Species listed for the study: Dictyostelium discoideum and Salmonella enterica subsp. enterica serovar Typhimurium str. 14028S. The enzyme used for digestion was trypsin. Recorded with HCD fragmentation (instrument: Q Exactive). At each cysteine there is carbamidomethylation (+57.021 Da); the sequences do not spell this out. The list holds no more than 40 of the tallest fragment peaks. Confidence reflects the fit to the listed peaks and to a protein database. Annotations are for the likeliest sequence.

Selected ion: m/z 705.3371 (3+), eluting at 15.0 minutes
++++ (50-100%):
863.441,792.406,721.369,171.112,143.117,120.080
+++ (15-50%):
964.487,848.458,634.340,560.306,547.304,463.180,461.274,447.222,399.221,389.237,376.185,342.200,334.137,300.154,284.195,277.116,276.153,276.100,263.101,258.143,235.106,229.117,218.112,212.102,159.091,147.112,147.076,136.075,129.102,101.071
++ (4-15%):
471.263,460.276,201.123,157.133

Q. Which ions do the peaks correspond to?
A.
147.112 y1
276.153 y2
389.237 y3
460.276 y4
547.304 y5
634.340 y6
721.369 y7
792.406 y8
863.441 y9
964.487 y10
171.112 b2
284.195 b3
399.221 b4
129.102 y1-18
258.143 y2-18
143.117 a2
201.123 int LD-28
229.117 int LD
235.106 int DF-28
263.101 int DF
276.100 int M[+15.9949]Q
277.116 int FE
300.154 int ALD
376.185 int LDF
447.222 int ALDF
463.180 int DFEA
101.071 imm Q
120.080 imm F

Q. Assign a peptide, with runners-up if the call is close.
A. VALDFEAEM[+15.9949]QTAASSSALEK
Conf.: 0.99
Alternatives: nothing close

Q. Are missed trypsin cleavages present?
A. Zero missed sites.

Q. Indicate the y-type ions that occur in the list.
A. y1, y2, y3, y4, y5, y6, y7, y8, y9 and y10.

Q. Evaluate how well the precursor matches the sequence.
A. Taking 705.3368 as the calculated m/z, the error equals +0.5 ppm.